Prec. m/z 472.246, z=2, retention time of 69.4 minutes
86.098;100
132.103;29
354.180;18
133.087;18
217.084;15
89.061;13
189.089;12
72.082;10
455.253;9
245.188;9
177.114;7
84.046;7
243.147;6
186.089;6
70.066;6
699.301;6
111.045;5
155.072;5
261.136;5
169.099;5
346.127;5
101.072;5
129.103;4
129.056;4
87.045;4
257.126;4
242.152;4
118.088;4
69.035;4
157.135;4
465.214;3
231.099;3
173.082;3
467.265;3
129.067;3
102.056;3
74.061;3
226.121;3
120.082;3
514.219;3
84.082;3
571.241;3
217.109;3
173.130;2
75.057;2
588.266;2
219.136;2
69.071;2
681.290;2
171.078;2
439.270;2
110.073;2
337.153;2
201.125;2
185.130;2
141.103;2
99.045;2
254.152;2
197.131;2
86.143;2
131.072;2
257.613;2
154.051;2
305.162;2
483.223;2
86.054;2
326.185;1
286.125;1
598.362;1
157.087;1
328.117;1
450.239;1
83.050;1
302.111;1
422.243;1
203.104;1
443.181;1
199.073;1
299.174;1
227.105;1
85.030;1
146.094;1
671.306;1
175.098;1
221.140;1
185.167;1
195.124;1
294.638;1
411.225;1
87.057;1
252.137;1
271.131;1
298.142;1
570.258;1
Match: SEEPAGQIL
Confidence in the match: very high
Modified residues: none
Chemical formula: C40H66N10O16
Matched intensity: 58%
Backbone bonds with an ion: 7 of 8
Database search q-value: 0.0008
Protein match: Serine/arginine repetitive matrix protein 2 (SRRM2, Q9UQ35)
Protein's organism: Homo sapiens
Observed mass: 942.477 Da
Stretches of unproven order: S1-E2
Labelled peaks: 86.098: immonium L/I, 132.103: y1, 354.180: internal PAGQ, 217.084: b2, 189.089: a2, 245.188: y2, 84.046: immonium E-18, 186.089: internal GQ, 70.066: immonium P, 699.301: b7, 169.099: internal PA, 346.127: b3, 101.072: immonium Q, 257.126: internal AGQ, 242.152: internal QI, 467.265: internal PAGQI, 129.067: internal AG, 102.056: immonium E, 226.121: internal PAG, 514.219: b5, 571.241: b6, 681.290: b7-18, 141.103: internal PA-28, 598.362: y6, 328.117: b3-18, 443.181: b4, 199.073: b2-18, 299.174: internal GQI, 227.105: internal EP, 671.306: a7, 298.142: internal EPA

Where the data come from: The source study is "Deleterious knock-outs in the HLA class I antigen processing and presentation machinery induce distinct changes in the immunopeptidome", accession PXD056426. Biological source: Homo sapiens. Sample conditions: strain: HAP1; material: cultured cells; extract: HLA class I immunopeptides (W6/32 immunoprecipitation). These peptides were analyzed without prior protease digestion. Fragment spectra were generated by HCD and measured on Q Exactive HF.